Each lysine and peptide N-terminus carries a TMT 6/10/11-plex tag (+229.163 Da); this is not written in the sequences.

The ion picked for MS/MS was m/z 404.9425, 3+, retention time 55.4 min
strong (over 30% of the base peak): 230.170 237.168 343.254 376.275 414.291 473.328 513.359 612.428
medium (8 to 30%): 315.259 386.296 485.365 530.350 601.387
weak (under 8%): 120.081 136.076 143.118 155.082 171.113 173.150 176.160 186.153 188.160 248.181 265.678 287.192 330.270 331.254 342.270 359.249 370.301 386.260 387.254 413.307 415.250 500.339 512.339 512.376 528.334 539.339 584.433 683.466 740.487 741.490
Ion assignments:
513.359	b3
414.291	b2
376.275	y1
230.170	whole tag
473.328	y2
343.254	b1
612.428	b4
237.168	y2^2
530.350	y3
485.365	a3
315.259	a1
601.387	y4
386.296	a2
584.433	a4
683.466	b5
155.082	internal-GP
265.678	y3^2
359.249	y1-NH3
171.113	internal-AV
143.118	internal-AV-CO
512.339	y3-H2O
740.487	b6
Best candidate: IAVVAGPK (99%)
Chemical formula: C51[13C]8H103N11[15N]2O13; Intensity explained: 92%; Bonds covered: 7 of 7; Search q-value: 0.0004; Protein match: Innexin inx2 (Inx2, Q9V427); Protein's organism: Drosophila melanogaster; Measured neutral mass: 1211.806 Da; Residues the ladder does not order: none

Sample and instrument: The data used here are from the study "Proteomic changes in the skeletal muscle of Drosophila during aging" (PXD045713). Material from Drosophila melanogaster was analysed. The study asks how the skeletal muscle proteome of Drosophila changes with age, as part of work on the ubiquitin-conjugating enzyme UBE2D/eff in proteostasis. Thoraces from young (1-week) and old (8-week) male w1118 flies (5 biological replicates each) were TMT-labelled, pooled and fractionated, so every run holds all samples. Digestion: trypsin. Spectra were recorded on Orbitrap Fusion using HCD fragmentation.